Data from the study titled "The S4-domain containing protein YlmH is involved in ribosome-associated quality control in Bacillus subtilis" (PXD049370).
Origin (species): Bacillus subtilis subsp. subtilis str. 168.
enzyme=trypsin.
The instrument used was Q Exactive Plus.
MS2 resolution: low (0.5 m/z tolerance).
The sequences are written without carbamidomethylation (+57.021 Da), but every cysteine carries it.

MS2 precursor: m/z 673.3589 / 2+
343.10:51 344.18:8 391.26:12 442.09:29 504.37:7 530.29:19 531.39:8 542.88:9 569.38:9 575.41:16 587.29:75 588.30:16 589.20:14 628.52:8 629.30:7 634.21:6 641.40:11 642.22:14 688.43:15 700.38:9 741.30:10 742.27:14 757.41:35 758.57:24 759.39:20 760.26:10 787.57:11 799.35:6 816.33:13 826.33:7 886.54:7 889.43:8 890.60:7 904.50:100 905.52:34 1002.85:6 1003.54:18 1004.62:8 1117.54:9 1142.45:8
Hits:
1) NDLVFGIGPAGTGK (almost certain, 99%)
Monoisotopic mass: 1344.7038 Da
Mass error: -0.4 ppm
Share of listed intensity explained: 72%
Bond coverage: 7 of 13
Organism: Bacillus subtilis
Order not fixed by the main ion series: N1-L3, P9-T12, G13-K14
What each peak is: 530.29 = y6+; 587.29 = y7+; 700.38 = y8+; 757.41 = y9+; 904.50 = y10+; 1003.54 = y11+; 343.10 = b3+; 442.09 = b4+; 759.39 = b7+; 816.33 = b8+; 1142.45 = b12+; 569.38 = y7-H2O+; 886.54 = y10-H2O+; 741.30 = b7-H2O+; 742.27 = b7-NH3+; 799.35 = b8-NH3+; 531.39 = y6+ iso1; 588.30 = y7+ iso1; 760.26 = b7+ iso1; 905.52 = y10+ iso1; 1004.62 = y11+ iso1